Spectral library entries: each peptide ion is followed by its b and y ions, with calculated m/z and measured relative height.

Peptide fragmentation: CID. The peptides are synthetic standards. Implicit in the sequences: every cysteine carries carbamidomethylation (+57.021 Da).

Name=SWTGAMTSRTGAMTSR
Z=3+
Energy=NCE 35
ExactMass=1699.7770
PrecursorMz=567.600
Peak m/z & relative abundance [%] & label \\
175.119 & 0.8 & y1 \\
182.103 & 0.1 & y3++ \\
247.623 & 1.2 & y4++ \\
262.151 & 0.5 & y2 \\
274.119 & 15.3 & b2 \\
283.142 & 0.2 & y5++ \\
311.652 & 0.6 & y6++ \\
362.176 & 1.2 & y7++ \\
363.199 & 3.2 & y3 \\
375.166 & 3.3 & b3 \\
432.188 & 0.9 & b4 \\
440.227 & 2.7 & y8++ \\
483.743 & 4.1 & y9++ \\
489.727 & 5.3 & b9++ \\
494.239 & 6.1 & y4 \\
503.225 & 3.7 & b5 \\
534.267 & 9.9 & y10++ \\
540.251 & 8.7 & b10++ \\
565.276 & 0.1 & y5 \\
599.787 & 14.2 & y11++ \\
604.280 & 3.4 & b12++ \\
622.298 & 3.3 & y6 \\
634.265 & 1.4 & b6 \\
635.306 & 4.4 & y12++ \\
663.816 & 29.6 & y13++ \\
669.800 & 3.0 & b13++ \\
714.340 & 100.0 & y14++ \\
720.324 & 2.1 & b14++ \\
723.345 & 5.9 & y7 \\
735.313 & 1.9 & b7 \\
807.380 & 0.9 & y15++ \\
822.345 & 1.0 & b8 \\
879.447 & 0.1 & y8 \\
966.479 & 0.2 & y9 \\
978.446 & 0.4 & b9 \\
1067.526 & 0.1 & y10 \\
1136.515 & 0.1 & b11 \\
1198.567 & 0.1 & y11 \\

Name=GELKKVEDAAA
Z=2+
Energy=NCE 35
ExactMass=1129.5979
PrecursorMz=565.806
Peak m/z & relative abundance [%] & label \\
161.092 & 0.8 & y2 \\
187.071 & 15.8 & b2 \\
232.129 & 2.5 & y3 \\
300.155 & 7.1 & b3 \\
328.211 & 0.8 & b6++ \\
347.156 & 1.8 & y4 \\
352.185 & 0.2 & y7++ \\
392.732 & 9.7 & b7++ \\
416.232 & 3.0 & y8++ \\
428.250 & 41.3 & b4 \\
450.245 & 17.1 & b8++ \\
472.774 & 100.0 & y9++ \\
476.199 & 3.5 & y5 \\
485.764 & 32.8 & b9++ \\
521.282 & 68.8 & b10++ \\
537.295 & 1.3 & y10++ \\
556.345 & 20.0 & b5 \\
575.267 & 0.8 & y6 \\
655.414 & 17.3 & b6 \\
703.362 & 20.4 & y7 \\
784.456 & 32.4 & b7 \\
831.457 & 12.0 & y8 \\
899.483 & 14.0 & b8 \\
944.541 & 4.4 & y9 \\
970.520 & 9.0 & b9 \\
1041.557 & 0.7 & b10 \\

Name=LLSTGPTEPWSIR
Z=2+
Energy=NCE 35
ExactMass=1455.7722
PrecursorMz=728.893
Peak m/z & relative abundance [%] & label \\
227.175 & 7.2 & b2 \\
288.203 & 17.5 & y2 \\
314.207 & 9.5 & b3 \\
375.235 & 14.9 & y3 \\
394.208 & 2.3 & y6++ \\
415.255 & 3.9 & b4 \\
472.277 & 19.2 & b5 \\
493.259 & 16.8 & y8++ \\
521.769 & 31.2 & y9++ \\
561.314 & 6.5 & y4 \\
569.329 & 9.1 & b6 \\
572.293 & 25.1 & y10++ \\
615.809 & 79.0 & y11++ \\
658.367 & 100.0 & y5 \\
670.377 & 13.5 & b7 \\
672.351 & 20.3 & y12++ \\
787.410 & 24.7 & y6 \\
799.420 & 15.2 & b8 \\
888.457 & 26.1 & y7 \\
896.472 & 3.9 & b9 \\
985.510 & 91.0 & y8 \\
1042.532 & 52.7 & y9 \\
1082.552 & 7.4 & b10 \\
1143.579 & 19.9 & y10 \\
1169.584 & 6.1 & b11 \\
1230.611 & 37.2 & y11 \\
1282.668 & 12.1 & b12 \\

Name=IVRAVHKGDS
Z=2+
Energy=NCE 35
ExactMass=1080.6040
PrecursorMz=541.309
Peak m/z & relative abundance [%] & label \\
213.160 & 1.0 & b2 \\
221.077 & 0.2 & y2 \\
270.187 & 0.9 & b5++ \\
272.130 & 1.2 & y5++ \\
278.098 & 0.6 & y3 \\
321.664 & 0.2 & y6++ \\
338.716 & 4.4 & b6++ \\
357.182 & 0.2 & y7++ \\
369.261 & 4.2 & b3 \\
402.764 & 72.1 & b7++ \\
406.193 & 24.4 & y4 \\
431.275 & 22.6 & b8++ \\
435.233 & 3.1 & y8++ \\
440.298 & 12.8 & b4 \\
484.767 & 4.2 & y9++ \\
488.788 & 100.0 & b9++ \\
642.321 & 0.9 & y6 \\
676.425 & 47.8 & b6 \\
713.358 & 3.5 & y7 \\
804.520 & 3.8 & b7 \\
861.542 & 0.5 & b8 \\
869.459 & 3.2 & y8 \\
968.527 & 0.2 & y9 \\
976.569 & 1.3 & b9 \\

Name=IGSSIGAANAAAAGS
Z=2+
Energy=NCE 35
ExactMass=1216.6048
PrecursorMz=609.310
Peak m/z & relative abundance [%] & label \\
171.113 & 0.3 & b2 \\
234.108 & 15.1 & y3 \\
258.145 & 6.2 & b3 \\
305.146 & 24.3 & y4 \\
345.177 & 12.3 & b4 \\
376.183 & 27.5 & y5 \\
447.220 & 28.5 & y6 \\
458.261 & 65.0 & b5 \\
515.282 & 25.8 & b6 \\
561.263 & 71.5 & y7 \\
586.320 & 66.7 & b7 \\
632.300 & 90.6 & y8 \\
657.357 & 49.8 & b8 \\
703.337 & 12.3 & y9 \\
760.358 & 74.7 & y10 \\
771.400 & 28.2 & b9 \\
842.437 & 34.6 & b10 \\
873.442 & 15.9 & y11 \\
913.474 & 63.1 & b11 \\
960.474 & 12.5 & y12 \\
984.511 & 100.0 & b12 \\
1047.506 & 0.8 & y13 \\
1055.548 & 80.9 & b13 \\
1104.528 & 0.9 & y14 \\
1112.569 & 5.2 & b14 \\

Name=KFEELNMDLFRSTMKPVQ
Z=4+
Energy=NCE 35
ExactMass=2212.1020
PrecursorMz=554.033
Peak m/z & relative abundance [%] & label \\
147.076 & 0.1 & y1 \\
203.110 & 0.3 & b3++ \\
236.150 & 0.1 & y4++ \\
246.145 & 1.4 & y2 \\
267.632 & 0.4 & b4++ \\
276.171 & 2.4 & b2 \\
301.670 & 1.7 & y5++ \\
316.176 & 0.6 & y8+++ \\
324.174 & 2.9 & b5++ \\
343.198 & 3.4 & y3 \\
352.194 & 0.5 & y6++ \\
365.199 & 0.5 & y9+++ \\
381.195 & 9.5 & b6++ \\
395.710 & 0.8 & y7++ \\
405.213 & 5.5 & b3 \\
441.236 & 7.1 & y11+++ \\
446.715 & 12.9 & b7++ \\
471.293 & 4.5 & y4 \\
473.761 & 3.9 & y8++ \\
475.239 & 5.7 & b11+++ \\
484.916 & 10.8 & y12+++ \\
504.229 & 14.9 & b8++ \\
504.250 & 14.9 & b12+++ \\
534.256 & 22.5 & b4 \\
537.933 & 8.6 & b13+++ \\
547.295 & 31.9 & y9++ \\
560.625 & 3.1 & y14+++ \\
560.771 & 3.1 & b9++ \\
581.613 & 1.1 & b14+++ \\
602.333 & 6.3 & y5 \\
603.639 & 40.4 & y15+++ \\
603.837 & 40.4 & y10++ \\
634.305 & 2.4 & b10++ \\
646.654 & 1.6 & y16+++ \\
647.340 & 16.6 & b5 \\
656.662 & 3.5 & b16+++ \\
661.350 & 100.0 & y11++ \\
689.685 & 18.1 & b17+++ \\
695.676 & 5.1 & y17+++ \\
703.381 & 3.2 & y6 \\
712.356 & 1.8 & b11++ \\
726.871 & 43.6 & y12++ \\
755.872 & 1.1 & b12++ \\
761.383 & 26.7 & b6 \\
783.892 & 15.6 & y13++ \\
790.413 & 2.5 & y7 \\
806.395 & 1.8 & b13++ \\
840.434 & 0.5 & y14++ \\
871.916 & 1.1 & b14++ \\
892.423 & 2.8 & b7 \\
946.514 & 0.2 & y8 \\
984.490 & 0.1 & b16++ \\
1007.450 & 3.3 & b8 \\
1034.024 & 0.1 & b17++ \\
1120.534 & 0.1 & b9 \\

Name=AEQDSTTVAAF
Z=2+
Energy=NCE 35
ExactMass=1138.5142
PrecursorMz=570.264
Peak m/z & relative abundance [%] & label \\
166.086 & 22.7 & y1 \\
201.087 & 2.4 & b2 \\
237.123 & 24.5 & y2 \\
308.160 & 45.7 & y3 \\
329.146 & 3.9 & b3 \\
407.229 & 17.9 & y4 \\
444.173 & 14.6 & b4 \\
508.277 & 79.7 & y5 \\
531.205 & 30.9 & b5 \\
609.324 & 28.9 & y6 \\
632.252 & 79.3 & b6 \\
696.356 & 6.9 & y7 \\
733.300 & 13.2 & b7 \\
811.383 & 8.4 & y8 \\
832.368 & 82.3 & b8 \\
903.405 & 34.8 & b9 \\
939.442 & 2.5 & y9 \\
974.443 & 100.0 & b10 \\
1068.484 & 0.1 & y10 \\

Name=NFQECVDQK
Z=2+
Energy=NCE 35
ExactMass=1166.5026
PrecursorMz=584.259
Peak m/z & relative abundance [%] & label \\
245.137 & 2.7 & y4++ \\
262.119 & 19.7 & b2 \\
275.171 & 27.3 & y2 \\
325.152 & 0.3 & y5++ \\
390.177 & 76.0 & b3 \\
390.198 & 76.0 & y3 \\
453.703 & 10.8 & y7++ \\
489.267 & 13.9 & y4 \\
519.220 & 27.5 & b4 \\
527.237 & 25.3 & y8++ \\
649.297 & 44.0 & y5 \\
679.250 & 6.1 & b5 \\
778.319 & 100.0 & b6 \\
778.340 & 100.0 & y6 \\
893.346 & 42.5 & b7 \\
906.399 & 72.1 & y7 \\
1021.404 & 13.3 & b8 \\
1053.467 & 1.2 & y8 \\

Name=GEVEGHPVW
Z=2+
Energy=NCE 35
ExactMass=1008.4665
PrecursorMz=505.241
Peak m/z & relative abundance [%] & label \\
187.071 & 30.5 & b2 \\
205.097 & 49.2 & y1 \\
286.140 & 21.9 & b3 \\
298.153 & 1.5 & y5++ \\
304.166 & 1.8 & y2 \\
305.135 & 0.3 & b6++ \\
362.674 & 3.5 & y6++ \\
401.218 & 20.2 & y3 \\
403.196 & 17.7 & b8++ \\
412.208 & 100.0 & y7++ \\
415.182 & 22.4 & b4 \\
472.204 & 6.3 & b5 \\
476.730 & 16.3 & y8++ \\
538.277 & 3.4 & y4 \\
595.299 & 50.5 & y5 \\
609.263 & 18.1 & b6 \\
706.315 & 4.1 & b7 \\
724.341 & 64.5 & y6 \\
805.384 & 99.1 & b8 \\
823.410 & 54.4 & y7 \\

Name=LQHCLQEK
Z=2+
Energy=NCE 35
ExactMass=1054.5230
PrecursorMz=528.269
Peak m/z & relative abundance [%] & label \\
242.150 & 18.5 & b2 \\
259.153 & 1.2 & y4++ \\
270.123 & 2.1 & b4++ \\
276.155 & 7.3 & y2 \\
339.168 & 2.5 & y5++ \\
379.209 & 13.1 & b3 \\
404.214 & 3.6 & y3 \\
407.697 & 100.0 & y6++ \\
455.216 & 13.5 & b7++ \\
517.298 & 18.9 & y4 \\
539.240 & 6.0 & b4 \\
652.324 & 7.6 & b5 \\
677.329 & 27.6 & y5 \\
780.382 & 17.1 & b6 \\
814.388 & 93.3 & y6 \\
909.425 & 17.8 & b7 \\
942.446 & 1.3 & y7 \\